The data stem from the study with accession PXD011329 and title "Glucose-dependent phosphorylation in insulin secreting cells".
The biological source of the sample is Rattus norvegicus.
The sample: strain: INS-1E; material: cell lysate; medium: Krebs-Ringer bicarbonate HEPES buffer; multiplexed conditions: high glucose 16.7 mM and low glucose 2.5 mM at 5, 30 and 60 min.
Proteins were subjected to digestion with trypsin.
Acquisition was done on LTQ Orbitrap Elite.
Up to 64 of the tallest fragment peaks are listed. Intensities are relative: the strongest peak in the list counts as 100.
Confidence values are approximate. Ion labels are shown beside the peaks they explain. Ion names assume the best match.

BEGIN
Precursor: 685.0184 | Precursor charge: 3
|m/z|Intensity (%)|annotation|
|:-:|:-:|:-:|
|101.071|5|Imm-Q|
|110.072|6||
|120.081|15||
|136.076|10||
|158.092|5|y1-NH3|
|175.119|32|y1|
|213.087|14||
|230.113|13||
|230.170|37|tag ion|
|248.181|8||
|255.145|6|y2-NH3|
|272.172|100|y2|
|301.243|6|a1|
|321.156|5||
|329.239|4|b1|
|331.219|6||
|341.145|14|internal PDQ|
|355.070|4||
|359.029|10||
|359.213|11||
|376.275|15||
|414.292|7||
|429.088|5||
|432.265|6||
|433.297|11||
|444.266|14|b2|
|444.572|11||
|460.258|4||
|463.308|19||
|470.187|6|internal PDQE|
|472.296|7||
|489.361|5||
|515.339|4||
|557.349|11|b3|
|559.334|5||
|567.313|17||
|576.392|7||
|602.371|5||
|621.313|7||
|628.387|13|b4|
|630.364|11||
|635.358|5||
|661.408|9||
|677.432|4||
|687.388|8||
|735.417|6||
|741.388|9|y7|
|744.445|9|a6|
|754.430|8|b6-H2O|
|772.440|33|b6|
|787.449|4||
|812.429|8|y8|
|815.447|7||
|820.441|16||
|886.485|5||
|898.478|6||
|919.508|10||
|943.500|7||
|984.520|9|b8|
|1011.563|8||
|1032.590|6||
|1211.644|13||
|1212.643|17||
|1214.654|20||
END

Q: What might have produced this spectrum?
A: [+229.1629]-VDLAGSPDQEASGLPDPR - almost certain, 99%

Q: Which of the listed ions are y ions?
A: y1, y2, y7 and y8.

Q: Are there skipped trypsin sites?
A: Count: 0.